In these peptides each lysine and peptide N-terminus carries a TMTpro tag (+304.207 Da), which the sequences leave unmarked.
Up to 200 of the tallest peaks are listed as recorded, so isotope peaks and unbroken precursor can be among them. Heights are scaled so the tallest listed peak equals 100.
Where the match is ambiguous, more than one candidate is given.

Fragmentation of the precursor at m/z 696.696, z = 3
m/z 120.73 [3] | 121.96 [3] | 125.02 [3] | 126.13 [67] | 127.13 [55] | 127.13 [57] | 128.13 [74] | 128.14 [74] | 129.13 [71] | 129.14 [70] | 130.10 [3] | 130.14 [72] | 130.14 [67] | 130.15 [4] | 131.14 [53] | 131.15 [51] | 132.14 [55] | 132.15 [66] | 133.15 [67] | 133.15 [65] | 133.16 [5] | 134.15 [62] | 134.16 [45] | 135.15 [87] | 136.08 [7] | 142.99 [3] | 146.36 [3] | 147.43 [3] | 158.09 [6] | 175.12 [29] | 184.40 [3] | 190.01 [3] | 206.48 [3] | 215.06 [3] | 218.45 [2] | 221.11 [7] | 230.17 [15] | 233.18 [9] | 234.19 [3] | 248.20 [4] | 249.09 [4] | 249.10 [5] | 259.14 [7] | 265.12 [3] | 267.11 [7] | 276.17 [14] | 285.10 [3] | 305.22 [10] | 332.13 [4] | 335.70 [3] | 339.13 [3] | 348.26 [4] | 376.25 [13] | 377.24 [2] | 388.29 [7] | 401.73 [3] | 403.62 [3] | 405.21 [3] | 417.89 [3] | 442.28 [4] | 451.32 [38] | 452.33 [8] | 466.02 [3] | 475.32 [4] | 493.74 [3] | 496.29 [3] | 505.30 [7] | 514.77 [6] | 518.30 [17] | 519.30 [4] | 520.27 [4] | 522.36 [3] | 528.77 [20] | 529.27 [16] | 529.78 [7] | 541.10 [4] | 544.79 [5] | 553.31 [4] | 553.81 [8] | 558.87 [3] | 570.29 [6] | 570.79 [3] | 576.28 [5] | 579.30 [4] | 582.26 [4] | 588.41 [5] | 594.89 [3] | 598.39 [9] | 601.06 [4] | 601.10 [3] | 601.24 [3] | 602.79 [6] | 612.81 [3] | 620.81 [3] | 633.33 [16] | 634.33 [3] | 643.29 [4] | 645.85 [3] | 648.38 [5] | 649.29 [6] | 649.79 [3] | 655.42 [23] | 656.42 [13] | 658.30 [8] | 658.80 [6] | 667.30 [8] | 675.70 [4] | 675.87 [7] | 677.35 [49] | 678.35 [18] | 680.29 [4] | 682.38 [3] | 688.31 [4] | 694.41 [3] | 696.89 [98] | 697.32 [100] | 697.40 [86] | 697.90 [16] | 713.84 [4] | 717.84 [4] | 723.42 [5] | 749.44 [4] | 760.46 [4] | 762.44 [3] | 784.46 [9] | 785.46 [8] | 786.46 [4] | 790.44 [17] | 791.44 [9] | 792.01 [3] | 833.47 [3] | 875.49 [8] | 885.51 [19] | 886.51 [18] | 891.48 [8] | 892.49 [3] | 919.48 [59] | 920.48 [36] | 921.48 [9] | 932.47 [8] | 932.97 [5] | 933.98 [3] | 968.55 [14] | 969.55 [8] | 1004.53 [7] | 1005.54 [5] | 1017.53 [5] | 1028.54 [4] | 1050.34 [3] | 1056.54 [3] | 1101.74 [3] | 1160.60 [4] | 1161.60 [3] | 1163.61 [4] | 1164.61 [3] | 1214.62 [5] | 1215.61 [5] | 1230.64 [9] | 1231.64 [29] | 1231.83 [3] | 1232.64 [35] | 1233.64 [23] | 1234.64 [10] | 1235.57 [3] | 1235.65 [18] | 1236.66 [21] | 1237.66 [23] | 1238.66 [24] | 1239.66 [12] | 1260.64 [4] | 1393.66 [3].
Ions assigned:
* 126.13 = reporter ion
* 127.13 = reporter ion
* 127.13 = reporter ion
* 128.13 = reporter ion
* 128.14 = reporter ion
* 129.13 = reporter ion
* 129.14 = reporter ion
* 130.14 = reporter ion
* 130.14 = reporter ion
* 130.15 = reporter ion
* 131.14 = reporter ion
* 131.15 = reporter ion
* 132.14 = reporter ion
* 132.15 = reporter ion
* 133.15 = reporter ion
* 133.15 = reporter ion
* 133.16 = reporter ion
* 134.15 = reporter ion
* 134.16 = reporter ion
* 135.15 = reporter ion
* 305.22 = tag ion
* 348.26 = a1
* 376.25 = b1
* 451.32 = y1
* 452.33 = y1 isotope
* 505.30 = b2
* 528.77 = b7²⁺
* 529.27 = b7²⁺ isotope
* 529.78 = b7²⁺ 2nd isotope
* 598.39 = y2
* 655.42 = y3
* 656.42 = y3 isotope
* 677.35 = b4
* 678.35 = b4 isotope
* 762.44 = a5
* 784.46 = y4
* 785.46 = y4 isotope
* 786.46 = y4 2nd isotope
* 790.44 = b5
* 791.44 = b5 isotope
* 885.51 = y5
* 886.51 = y5 isotope
* 891.48 = a6
* 892.49 = a6 isotope
* 919.48 = b6
* 920.48 = b6 isotope
* 921.48 = b6 2nd isotope
* 968.55 = y6-CH4SO
* 969.55 = y6-CH4SO isotope
* 1028.54 = a7
* 1056.54 = b7
* 1234.64 = y8-CH4SO
Candidate: AEGDIEHM[+15.9949]TEGFK (confidence 99%)
Modified residues: oxidation on M8 | Molecular formula: C78[13C]14H144N18[15N]4O30S | Calculated mass: 2087.0491 Da | Share of listed intensity explained: 62% | From protein: Ataxin-10 (Atxn10, P28658) | Location: 359-371 | Protein's organism: Mus musculus | Measured neutral mass: 2087.066 Da
Another precursor seems to contribute: AVLGDDEITR, charge 2, m/z 696.89; its peaks: y1 175.12, y2 276.17, b2 475.32, y4 518.30, b3 588.41, y5 633.33, b5 760.46, b6 875.49, b7 1004.53, y9 1017.53

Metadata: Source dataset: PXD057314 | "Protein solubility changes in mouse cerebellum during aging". Source species: Mus musculus. The study examines how protein solubility in mouse cerebellum changes with age, profiling soluble and insoluble (insolubilome) tissue fractions. Samples were pooled in one 18-plex TMT set, and each run is one basic pH reverse phase fraction of that pooled mix. The sample: run type: fraction series; material: cerebellum; fraction: 42. Proteins were proteolysed with trypsin. Data were collected with HCD fragmentation on Orbitrap Exploris 480.